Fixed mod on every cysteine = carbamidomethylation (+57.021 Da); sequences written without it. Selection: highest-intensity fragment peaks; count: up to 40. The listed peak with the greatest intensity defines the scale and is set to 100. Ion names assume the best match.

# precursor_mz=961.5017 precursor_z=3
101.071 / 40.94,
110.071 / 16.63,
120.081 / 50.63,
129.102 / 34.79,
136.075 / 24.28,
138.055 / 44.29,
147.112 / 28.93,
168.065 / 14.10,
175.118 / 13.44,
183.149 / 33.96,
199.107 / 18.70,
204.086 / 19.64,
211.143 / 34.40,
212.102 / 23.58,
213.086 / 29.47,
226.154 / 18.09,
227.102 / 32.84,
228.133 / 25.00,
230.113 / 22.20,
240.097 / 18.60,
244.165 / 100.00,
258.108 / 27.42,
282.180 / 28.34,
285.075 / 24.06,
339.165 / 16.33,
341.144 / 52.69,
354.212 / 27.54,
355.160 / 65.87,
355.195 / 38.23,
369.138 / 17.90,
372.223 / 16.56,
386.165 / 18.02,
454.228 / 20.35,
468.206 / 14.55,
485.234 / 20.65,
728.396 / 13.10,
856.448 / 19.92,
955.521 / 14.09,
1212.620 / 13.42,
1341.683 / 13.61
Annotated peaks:
147.112 → y1
244.165 → y2
372.223 → y3
728.396 → y6
856.448 → y7
955.521 → y8
1212.620 → y10
129.102 → y1-18
226.154 → y2-18
354.212 → y3-18
355.195 → y3-17
282.180 → int(PLA)
341.144 → int(PDQ)
355.160 → int(PEQ)
386.165 → int(QEQ)
454.228 → int(DQPL)
485.234 → int(EQVQ)
101.071 → Q immonium
Best hit: GSPDQPLALPLPEQVQEQVQEQVQPK - 90%
Elemental formula: C126H204N34O43
Share of listed intensity explained: 52%
Bond coverage: 7 of 25
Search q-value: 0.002
From protein: Apolipoprotein A-IV (Apoa4, P02651)
Location: 362-387
Neutral mass: 2881.483 Da

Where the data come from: Source species: Rattus norvegicus. Protease for the digest: trypsin.